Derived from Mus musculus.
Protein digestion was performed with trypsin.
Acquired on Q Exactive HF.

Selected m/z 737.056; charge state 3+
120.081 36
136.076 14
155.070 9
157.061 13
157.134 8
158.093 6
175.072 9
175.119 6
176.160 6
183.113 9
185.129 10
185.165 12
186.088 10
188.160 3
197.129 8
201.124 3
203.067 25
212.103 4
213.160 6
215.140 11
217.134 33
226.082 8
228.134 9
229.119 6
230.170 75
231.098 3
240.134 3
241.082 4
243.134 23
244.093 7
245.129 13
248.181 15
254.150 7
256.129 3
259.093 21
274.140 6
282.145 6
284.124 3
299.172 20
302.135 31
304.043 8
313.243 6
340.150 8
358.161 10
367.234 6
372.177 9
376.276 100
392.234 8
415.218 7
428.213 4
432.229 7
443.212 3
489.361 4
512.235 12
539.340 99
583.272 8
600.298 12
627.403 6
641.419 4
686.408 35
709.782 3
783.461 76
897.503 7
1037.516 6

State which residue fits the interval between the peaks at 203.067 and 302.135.
Gap 99.068: valine (V), residue mass 99.068.

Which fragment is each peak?
y1 +K[+229.1629] at 376.276; y2 +Y at 539.340; y3 +F at 686.408; y4 +P at 783.461; y4++ at 392.234; y5 +N at 897.503; b2 +SD at 203.067; b3 +V at 302.135; b4 +L at 415.218; b6 +NA at 600.298; b3-H2O at 284.124; b5-NH3 at 512.235; b6-NH3 at 583.272; a2 at 175.072; a3 at 274.140; int AL-CO at 157.134; int NA-CO at 158.093; int AL at 185.129; int VL-CO at 185.165; int NA at 186.088; int EV-CO at 201.124; int NP at 212.103; int VL at 213.160; int LE-CO at 215.140; int PF-CO at 217.134; int EN-H2O at 226.082; int LN at 228.134; int EV at 229.119; int EE-CO at 231.098; int EE-H2O at 241.082; int LE at 243.134; int EN at 244.093; int PF at 245.129; int EE at 259.093; int LNA at 299.172; int EEV-H2O at 340.150; int EEV at 358.161; int LEE at 372.177; int NALE at 428.213; int ALEE at 443.212; Imm-F at 120.081; Imm-Y at 136.076; intact tag at 230.170

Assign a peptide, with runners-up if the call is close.
- SDVLNALEEVIENPFYK[+229.1629], 99%

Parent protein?
UDP-glucuronosyltransferase 2B17 (Ugt2b17, P17717), residues 424 to 440 (other genes whose proteins hold it: 2).